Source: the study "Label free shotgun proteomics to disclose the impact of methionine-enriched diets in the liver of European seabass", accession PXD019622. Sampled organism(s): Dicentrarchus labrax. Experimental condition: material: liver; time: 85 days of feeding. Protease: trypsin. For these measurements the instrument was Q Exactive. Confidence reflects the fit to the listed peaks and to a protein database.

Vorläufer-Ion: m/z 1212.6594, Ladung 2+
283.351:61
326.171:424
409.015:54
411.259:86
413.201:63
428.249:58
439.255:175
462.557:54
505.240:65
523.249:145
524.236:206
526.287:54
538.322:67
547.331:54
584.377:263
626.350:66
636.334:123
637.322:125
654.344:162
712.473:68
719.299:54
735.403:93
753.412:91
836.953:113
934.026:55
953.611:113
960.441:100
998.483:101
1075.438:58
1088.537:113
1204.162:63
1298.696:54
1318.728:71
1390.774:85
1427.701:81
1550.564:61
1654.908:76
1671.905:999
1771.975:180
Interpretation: QSPIDIVPGQASYDAGLKPLNLK
Confidence: highly likely, 90%
Other candidates: none
Formula: C109H178N28O34; Theoretical neutral mass: 2423.3060 Da; Error: -0.7 ppm; Matched intensity: 67%; Backbone bonds with an ion: 6 of 22; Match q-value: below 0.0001; Residues whose order the peaks leave open: Q1-I6, P8-A11, S12-D14, A15-L17, P19-K23
Assignments: 584.38 is y5, 712.47 is y6, 953.61 is y9, 1318.73 is y12, 1671.91 is y16, 654.34 is b6, 753.41 is b7, 934.03 is y18-NH3(2+), 523.25 is b5-H2O, 524.24 is b5-NH3, 636.33 is b6-H2O, 637.32 is b6-NH3, 735.40 is b7-H2O, 626.35 is a6, 326.17 is int. PID, 413.20 is int. SPID, 439.26 is int. PIDI, 538.32 is int. PIDIV